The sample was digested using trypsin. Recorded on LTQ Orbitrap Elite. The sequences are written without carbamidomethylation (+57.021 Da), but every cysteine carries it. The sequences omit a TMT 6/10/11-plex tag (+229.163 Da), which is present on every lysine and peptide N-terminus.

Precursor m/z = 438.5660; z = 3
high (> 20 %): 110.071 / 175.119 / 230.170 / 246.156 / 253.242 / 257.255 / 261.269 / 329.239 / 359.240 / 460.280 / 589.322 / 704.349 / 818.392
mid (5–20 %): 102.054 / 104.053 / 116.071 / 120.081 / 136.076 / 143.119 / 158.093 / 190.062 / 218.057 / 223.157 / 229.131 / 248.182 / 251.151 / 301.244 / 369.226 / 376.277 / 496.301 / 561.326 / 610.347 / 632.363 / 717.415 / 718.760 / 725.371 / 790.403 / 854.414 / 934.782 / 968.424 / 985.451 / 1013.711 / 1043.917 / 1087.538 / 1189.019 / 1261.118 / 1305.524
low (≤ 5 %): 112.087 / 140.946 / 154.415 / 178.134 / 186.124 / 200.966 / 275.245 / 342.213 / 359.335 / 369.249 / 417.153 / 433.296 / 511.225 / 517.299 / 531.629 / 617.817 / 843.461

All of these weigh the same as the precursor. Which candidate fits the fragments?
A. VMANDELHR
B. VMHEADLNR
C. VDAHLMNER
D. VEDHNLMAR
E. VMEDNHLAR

E
b and y ion matches: 5 for A, 5 for B, 3 for C, 4 for D and 13 for E.

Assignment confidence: almost certain
Marked peaks:
E immonium 102.054
M immonium 104.053
H immonium 110.071
R-NH3 immonium 112.087
y1-NH3 158.093
y1 175.119
HL-CO internal 223.157
y2-NH3 229.131
whole tag 230.170
y2 246.156
HL internal 251.151
a1 301.244
b1 329.239
y3-NH3 342.213
y3 359.240
b2 460.280
y4 496.301
a3 561.326
b3 589.322
y5 610.347
b4 704.349
y6 725.371
a5 790.403
b5 818.392
y7 854.414
y8-NH3 968.424
y8 985.451